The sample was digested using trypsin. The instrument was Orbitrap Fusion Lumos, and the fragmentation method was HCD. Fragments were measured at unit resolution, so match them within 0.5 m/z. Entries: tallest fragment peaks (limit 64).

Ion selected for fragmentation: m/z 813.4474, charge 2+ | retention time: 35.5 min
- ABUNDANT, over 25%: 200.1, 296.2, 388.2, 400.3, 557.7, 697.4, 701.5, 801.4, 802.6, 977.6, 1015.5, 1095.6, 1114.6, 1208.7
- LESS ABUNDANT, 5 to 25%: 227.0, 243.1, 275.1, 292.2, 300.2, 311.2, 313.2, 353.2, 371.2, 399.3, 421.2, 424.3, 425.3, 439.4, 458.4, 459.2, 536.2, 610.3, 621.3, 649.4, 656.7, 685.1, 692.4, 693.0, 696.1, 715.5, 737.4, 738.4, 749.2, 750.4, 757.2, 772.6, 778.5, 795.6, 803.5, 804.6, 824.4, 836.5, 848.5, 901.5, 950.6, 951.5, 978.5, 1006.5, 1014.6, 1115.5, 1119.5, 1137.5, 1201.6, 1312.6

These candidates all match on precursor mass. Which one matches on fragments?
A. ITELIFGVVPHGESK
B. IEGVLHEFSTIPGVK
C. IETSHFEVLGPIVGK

(B)

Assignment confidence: 99%
Annotation: 243.1: b2, 300.2: b3, 371.2: a4, 399.3: b4, 400.3: y4, 557.7: y10++, 621.3: a6, 649.4: b6, 701.5: y7, 757.2: y14++, 778.5: b7, 804.6: precursor-H2O++, 848.5: y8, 977.6: y9, 978.5: y9 M+1, 1095.6: b10-H2O, 1114.6: y10, 1115.5: y10 M+1, 1208.7: b11-H2O